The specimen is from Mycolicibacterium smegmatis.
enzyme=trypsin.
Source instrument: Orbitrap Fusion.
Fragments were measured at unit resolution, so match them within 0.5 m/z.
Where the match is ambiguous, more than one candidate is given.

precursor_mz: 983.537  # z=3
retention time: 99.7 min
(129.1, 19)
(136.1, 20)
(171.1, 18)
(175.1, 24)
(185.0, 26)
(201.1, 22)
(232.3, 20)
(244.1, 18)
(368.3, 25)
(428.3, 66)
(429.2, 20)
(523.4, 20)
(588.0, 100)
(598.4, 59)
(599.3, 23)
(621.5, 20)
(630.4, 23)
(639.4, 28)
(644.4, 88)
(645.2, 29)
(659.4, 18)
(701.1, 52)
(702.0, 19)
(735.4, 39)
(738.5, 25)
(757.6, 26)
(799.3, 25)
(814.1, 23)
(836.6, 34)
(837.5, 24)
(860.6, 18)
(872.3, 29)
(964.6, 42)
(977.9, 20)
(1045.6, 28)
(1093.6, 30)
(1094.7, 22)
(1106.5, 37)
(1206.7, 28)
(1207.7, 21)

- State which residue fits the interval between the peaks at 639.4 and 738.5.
  A gap of 99.1 fits valine (V), residue mass 99.1.

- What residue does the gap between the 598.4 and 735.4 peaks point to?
  The residue matching the gap of 137.0 is histidine (H), residue mass 137.1.

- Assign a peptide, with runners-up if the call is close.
  VTDVSHVHALDLLLTQLEQTHGLPVGR
Estimated confidence: high

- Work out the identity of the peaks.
  175.1 [y1], 232.3 [y2], 428.3 [y4], 598.4 [y6], 735.4 [y7], 368.3 [y7²⁺], 836.6 [y8], 964.6 [y9], 1093.6 [y10], 1206.7 [y11], 1106.5 [y20²⁺], 201.1 [b2], 639.4 [b6], 738.5 [b7], 588.0 [b11²⁺], 644.4 [b12²⁺], 701.1 [b13²⁺], 757.6 [b14²⁺], 872.3 [b16²⁺], 523.4 [y5-H2O], 799.3 [b15-H2O²⁺], 977.9 [precursor-H2O³⁺], 429.2 [y4 13C], 599.3 [y6 13C], 1094.7 [y10 13C], 1207.7 [y11 13C]

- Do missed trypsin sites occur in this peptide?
  No, none.

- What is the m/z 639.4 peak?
  The m/z 639.4 peak is b6, meaning the first 6 residues (VTDVSH), charge 1+.

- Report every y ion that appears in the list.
  y1, y2, y4, y6, y7, y8, y9, y10, y11 and y20.

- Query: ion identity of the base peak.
  m/z: 588.0 | Ion: b11²⁺ | Description: the first 11 residues (VTDVSHVHALD), charge 2+